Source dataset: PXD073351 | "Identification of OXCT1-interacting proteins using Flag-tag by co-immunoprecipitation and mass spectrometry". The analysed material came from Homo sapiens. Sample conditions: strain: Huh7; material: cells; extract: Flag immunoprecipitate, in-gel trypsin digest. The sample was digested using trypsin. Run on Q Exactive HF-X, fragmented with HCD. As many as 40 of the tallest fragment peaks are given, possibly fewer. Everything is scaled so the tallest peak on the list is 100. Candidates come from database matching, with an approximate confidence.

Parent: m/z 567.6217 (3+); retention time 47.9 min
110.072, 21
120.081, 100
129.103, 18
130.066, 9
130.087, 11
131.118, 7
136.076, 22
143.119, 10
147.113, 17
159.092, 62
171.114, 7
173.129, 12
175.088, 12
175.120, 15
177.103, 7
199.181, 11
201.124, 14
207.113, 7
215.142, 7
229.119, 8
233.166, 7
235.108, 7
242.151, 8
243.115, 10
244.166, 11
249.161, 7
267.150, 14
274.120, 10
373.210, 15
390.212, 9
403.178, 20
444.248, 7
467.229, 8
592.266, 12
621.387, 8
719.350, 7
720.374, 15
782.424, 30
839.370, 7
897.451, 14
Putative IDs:
  GGH(cam)VDLTMLGAMQVSK (0.15)
  (cam)-GGHVDLTMLGAMQVSK (0.15)
The doubt is over which residue is modified.
Precursor neutral mass: 1699.843 Da
Interpreted peaks, taking the likeliest candidate:
- 110.072: H immonium
- 129.103: y_1-18
- 130.087: y_1-17
- 147.113: y_1
- 444.248: y_4-17
- 719.350: b_7-18
- 720.374: y_7